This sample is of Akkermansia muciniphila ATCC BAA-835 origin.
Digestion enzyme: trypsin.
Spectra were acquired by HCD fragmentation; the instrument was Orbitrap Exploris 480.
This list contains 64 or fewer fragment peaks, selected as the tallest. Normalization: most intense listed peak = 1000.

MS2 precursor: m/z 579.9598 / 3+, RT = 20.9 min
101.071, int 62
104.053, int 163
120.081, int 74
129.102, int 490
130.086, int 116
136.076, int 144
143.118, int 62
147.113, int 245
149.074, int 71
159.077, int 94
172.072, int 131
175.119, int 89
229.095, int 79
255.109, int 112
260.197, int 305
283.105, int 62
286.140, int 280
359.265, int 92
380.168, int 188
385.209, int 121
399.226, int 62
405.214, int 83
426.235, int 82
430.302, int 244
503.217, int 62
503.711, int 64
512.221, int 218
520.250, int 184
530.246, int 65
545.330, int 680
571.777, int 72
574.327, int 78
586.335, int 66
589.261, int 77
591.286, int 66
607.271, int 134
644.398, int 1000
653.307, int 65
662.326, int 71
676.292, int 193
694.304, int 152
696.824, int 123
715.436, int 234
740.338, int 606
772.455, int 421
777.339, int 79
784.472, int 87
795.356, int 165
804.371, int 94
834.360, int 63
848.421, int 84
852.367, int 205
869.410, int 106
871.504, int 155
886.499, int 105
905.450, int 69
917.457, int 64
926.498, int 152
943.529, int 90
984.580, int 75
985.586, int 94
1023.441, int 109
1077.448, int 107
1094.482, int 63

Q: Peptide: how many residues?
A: It has 17 residues.

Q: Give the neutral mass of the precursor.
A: 1736.858 Da, i.e. (m/z − 1.00728) × 3.

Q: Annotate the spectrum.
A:
mz,ion
147.113,y1
260.197,y2
359.265,y3
430.302,y4
545.330,y5
644.398,y6
715.436,y7
772.455,y8
886.499,y9
943.529,y10
405.214,b3
607.271,b5
694.304,b6
795.356,b7
852.367,b8
1023.441,b10
512.221,b10++
1094.482,b11
129.102,y1-H2O
130.086,y1-NH3
926.498,y10-NH3
503.217,b4-NH3
589.261,b5-H2O
676.292,b6-H2O
777.339,b7-H2O
834.360,b8-H2O
503.711,b10-NH3++
1077.448,b11-NH3
159.077,internal-TG
172.072,internal-GN
229.095,internal-GNG
286.140,internal-AVD
385.209,internal-VDAV
399.226,internal-DAVI
120.081,imm. F

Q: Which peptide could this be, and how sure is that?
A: KFEDSSTGNGAVDAVIK
Match probability: 0.99